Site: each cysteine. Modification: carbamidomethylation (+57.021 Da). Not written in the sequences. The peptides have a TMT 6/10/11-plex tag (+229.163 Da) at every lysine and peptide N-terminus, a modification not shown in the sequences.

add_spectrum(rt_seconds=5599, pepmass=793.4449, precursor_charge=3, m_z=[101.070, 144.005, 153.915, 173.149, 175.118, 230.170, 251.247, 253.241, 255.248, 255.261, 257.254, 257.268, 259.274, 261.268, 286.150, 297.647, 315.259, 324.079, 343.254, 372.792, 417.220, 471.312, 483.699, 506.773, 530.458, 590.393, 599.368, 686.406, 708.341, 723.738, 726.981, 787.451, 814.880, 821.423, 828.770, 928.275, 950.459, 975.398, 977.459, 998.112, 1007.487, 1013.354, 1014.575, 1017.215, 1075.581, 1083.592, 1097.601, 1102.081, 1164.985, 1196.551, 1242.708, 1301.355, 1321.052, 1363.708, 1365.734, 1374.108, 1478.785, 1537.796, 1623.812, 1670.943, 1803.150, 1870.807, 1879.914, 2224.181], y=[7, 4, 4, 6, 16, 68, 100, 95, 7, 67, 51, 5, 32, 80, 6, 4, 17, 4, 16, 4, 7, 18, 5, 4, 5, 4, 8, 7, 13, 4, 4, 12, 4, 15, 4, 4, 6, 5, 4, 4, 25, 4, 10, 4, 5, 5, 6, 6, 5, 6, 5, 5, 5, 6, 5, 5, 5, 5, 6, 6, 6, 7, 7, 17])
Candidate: IQQSTLNKGEIQYNQR
Match confidence: almost certain
Monoisotopic mass: 2377.3120 Da | Intensity explained: 29% | Cleavages seen: 13 of 15 | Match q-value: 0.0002 | Organism: Mytilus galloprovincialis | Precursor neutral mass: 2377.313 Da | Order not shown by the fragments: Q12-Y13, N14-Q15
Peak identities:
- Q immonium, 101.070
- y1, 175.118
- cleaved tag, 230.170
- y2-NH3, 286.150
- a1, 315.259
- b1, 343.254
- y3, 417.220
- b2, 471.312
- b3, 599.368
- b4, 686.406
- y5, 708.341
- b5, 787.451
- y6, 821.423
- y7, 950.459
- y8, 1007.487
- b7, 1014.575
- y10, 1478.785

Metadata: Sample source (organism): Mytilus galloprovincialis. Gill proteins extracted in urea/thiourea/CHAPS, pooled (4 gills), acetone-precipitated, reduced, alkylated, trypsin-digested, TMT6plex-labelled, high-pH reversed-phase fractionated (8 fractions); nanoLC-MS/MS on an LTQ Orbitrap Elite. Sample details: run type: fraction series; material: gills; mixed conditions: control, solvent control (acetone) and TDCPP 10 µg/L at 7 and 28 days; extract: high pH reversed-phase peptide fraction; fraction: fraction 6. For digestion, trypsin was used. MS used: LTQ Orbitrap Elite.